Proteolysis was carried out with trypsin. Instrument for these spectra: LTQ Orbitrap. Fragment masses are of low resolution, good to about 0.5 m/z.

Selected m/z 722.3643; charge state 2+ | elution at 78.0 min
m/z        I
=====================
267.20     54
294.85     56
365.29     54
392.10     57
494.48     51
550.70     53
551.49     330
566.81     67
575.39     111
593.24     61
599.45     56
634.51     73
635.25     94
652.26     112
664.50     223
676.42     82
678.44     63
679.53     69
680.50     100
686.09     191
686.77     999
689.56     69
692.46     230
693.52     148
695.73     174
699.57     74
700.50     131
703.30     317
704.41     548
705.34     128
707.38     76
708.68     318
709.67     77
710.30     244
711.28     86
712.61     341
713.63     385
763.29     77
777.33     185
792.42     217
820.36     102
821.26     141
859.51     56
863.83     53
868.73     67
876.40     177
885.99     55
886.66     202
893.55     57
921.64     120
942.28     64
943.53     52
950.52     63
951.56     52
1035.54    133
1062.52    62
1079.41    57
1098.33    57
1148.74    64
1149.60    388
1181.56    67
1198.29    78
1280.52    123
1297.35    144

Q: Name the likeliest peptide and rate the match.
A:
1. YMNNEQIGELVK(+6.02), very high, 99%

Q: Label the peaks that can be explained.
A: a2 at 267.20, y3 at 365.29, b3-17 at 392.10, y4 at 494.48, y5 at 551.49, y10(2+) at 575.39, b5-17 at 635.25, b5 at 652.26, y6 at 664.50, parent-18(2+) at 713.63, b6-17 at 763.29, y7 at 792.42, b7-17 at 876.40, b7 at 893.55, y8 at 921.64, b8 at 950.52, y9 at 1035.54, b9-17 at 1062.52, b9 at 1079.41, y10 at 1149.60, y11 at 1280.52

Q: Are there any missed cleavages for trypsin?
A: None.